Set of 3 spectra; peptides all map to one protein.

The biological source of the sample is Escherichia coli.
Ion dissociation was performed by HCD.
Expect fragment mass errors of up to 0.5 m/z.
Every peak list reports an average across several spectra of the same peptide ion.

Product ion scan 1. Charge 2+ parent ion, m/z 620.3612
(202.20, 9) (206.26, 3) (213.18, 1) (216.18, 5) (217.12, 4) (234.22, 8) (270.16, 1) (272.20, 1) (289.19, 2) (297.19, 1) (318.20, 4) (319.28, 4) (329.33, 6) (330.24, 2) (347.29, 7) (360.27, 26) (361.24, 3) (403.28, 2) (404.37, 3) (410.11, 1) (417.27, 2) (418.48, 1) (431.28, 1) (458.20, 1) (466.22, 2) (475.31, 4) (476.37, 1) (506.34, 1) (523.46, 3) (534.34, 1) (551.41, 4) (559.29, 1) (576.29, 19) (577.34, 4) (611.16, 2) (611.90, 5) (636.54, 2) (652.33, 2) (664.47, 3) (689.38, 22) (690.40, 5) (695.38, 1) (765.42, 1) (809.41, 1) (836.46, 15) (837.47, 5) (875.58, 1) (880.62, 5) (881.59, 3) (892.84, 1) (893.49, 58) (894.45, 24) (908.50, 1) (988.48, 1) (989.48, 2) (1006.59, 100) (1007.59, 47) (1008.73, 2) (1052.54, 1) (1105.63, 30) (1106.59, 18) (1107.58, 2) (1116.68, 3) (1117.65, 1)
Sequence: KVL[Label:13C(6)]GFITDAGGR
Confidence: very strong
Annotated peaks: y9+ = 893.49; y4+ = 360.27; y9+ M+1 = 894.45; y7+ = 689.38; y6+ = 576.29; y8+ = 836.46; b3+ = 347.29; b3-H2O+ = 329.33; y8+ M+1 = 837.47; b8+ = 880.62; y7+ M+1 = 690.40; b5+ = 551.41; a3+ = 319.28; y6+ M+1 = 577.34; y5+ = 475.31; a5+ = 523.46; b6+ = 664.47; b4+ = 404.37; y4+ M+1 = 361.24; b8+ M+1 = 881.59; a6+ = 636.54; y3+ = 289.19; y5+ M+1 = 476.37

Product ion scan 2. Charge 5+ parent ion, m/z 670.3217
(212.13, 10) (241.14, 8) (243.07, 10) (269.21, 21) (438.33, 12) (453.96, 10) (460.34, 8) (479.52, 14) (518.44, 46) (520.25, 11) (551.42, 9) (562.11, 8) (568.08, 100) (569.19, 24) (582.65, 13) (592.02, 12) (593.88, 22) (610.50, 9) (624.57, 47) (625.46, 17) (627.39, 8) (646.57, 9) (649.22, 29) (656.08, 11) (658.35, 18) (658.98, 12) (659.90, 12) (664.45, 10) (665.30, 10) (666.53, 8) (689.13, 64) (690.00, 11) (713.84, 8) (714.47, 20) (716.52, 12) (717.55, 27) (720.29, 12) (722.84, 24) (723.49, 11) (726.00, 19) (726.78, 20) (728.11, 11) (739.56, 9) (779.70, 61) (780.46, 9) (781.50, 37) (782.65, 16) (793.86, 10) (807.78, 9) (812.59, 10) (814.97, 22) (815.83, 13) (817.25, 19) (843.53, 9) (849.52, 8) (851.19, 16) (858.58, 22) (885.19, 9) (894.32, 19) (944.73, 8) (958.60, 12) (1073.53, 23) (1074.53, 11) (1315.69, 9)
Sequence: HMTADAAAHEVIEGQASALEELDDEYL[Label:13C(6)]KER
Confidence: very strong
Annotated peaks: b11++ = 568.08; b13++ = 689.13; y12++ = 779.70; b12++ = 624.57; b10++ = 518.44; b15++ = 781.50; b14++ = 717.55; y11++ = 722.84; y8+ = 1073.53; y14++ = 858.58; y9++ = 593.88; y21+++ or y13++ = 814.97; b2+ = 269.21; y5+ = 714.47; b16++ = 817.25; y15++ = 894.32; y17+++ or y10++ = 658.35; y7+ = 958.60; y8+ M+1 = 1074.53; b9++ = 453.96; y4+ = 551.42; y6+ = 843.53; y10+ = 1315.69; a2+ = 241.14; b6+ = 627.39

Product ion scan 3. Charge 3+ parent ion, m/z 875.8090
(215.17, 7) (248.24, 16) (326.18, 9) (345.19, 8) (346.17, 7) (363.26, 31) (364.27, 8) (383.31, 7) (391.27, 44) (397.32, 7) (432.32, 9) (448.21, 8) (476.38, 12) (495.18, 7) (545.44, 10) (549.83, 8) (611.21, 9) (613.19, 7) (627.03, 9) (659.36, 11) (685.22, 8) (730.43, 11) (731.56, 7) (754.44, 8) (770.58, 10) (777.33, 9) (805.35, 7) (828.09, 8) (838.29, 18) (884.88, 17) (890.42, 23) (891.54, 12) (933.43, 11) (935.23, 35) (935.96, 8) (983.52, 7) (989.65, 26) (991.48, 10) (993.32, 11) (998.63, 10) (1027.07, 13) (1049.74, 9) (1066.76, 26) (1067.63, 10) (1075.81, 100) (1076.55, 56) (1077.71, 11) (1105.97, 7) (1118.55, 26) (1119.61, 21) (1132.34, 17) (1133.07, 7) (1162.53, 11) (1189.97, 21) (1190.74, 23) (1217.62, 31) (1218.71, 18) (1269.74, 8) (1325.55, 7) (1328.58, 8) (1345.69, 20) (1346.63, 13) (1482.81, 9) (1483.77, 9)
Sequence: L[Label:13C(6)]KDLPAITLDGHQVEVC[Carbamidomethyl]ANIGTVR
Confidence: very strong
Annotated peaks: y20++ = 1075.81; y17++ = 935.23; b3+ = 363.26; y11+ = 1217.62; y10+ = 1118.55; y20-H2O++ = 1066.76; y9+ = 989.65; y8+ = 890.42; y10+ M+1 = 1119.61; y22++ = 1189.97; y12+ = 1345.69; y11+ M+1 = 1218.71; y21++ = 1132.34; y16++ = 884.88; b2+ = 248.24; y19++ = 1027.07; y12+ M+1 = 1346.63; y8+ M+1 = 891.54; b4+ = 476.38; y6+ = 659.36; y7+ = 730.43; y14++ = 770.58; y5+ or a5+ = 545.44; y18++ = 991.48; y13+ = 1482.81; y4+ = 432.32; y13+ M+1 = 1483.77; b3-H2O+ = 345.19; y15++ = 828.09; y19+++ = 685.22; b14++ = 754.44; b3+ M+1 = 364.27; y7+ M+1 = 731.56

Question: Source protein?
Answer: Phosphoenolpyruvate-protein phosphotransferase (ptsI, P08839).

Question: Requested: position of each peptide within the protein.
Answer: HMTADAAAHEVIEGQASALEELDDEYLKER (97-126), KVLGFITDAGGR (175-186), LKDLPAITLDGHQVEVCANIGTVR (256-279).

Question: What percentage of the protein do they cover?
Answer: covered=66; length=575 residues; coverage=11%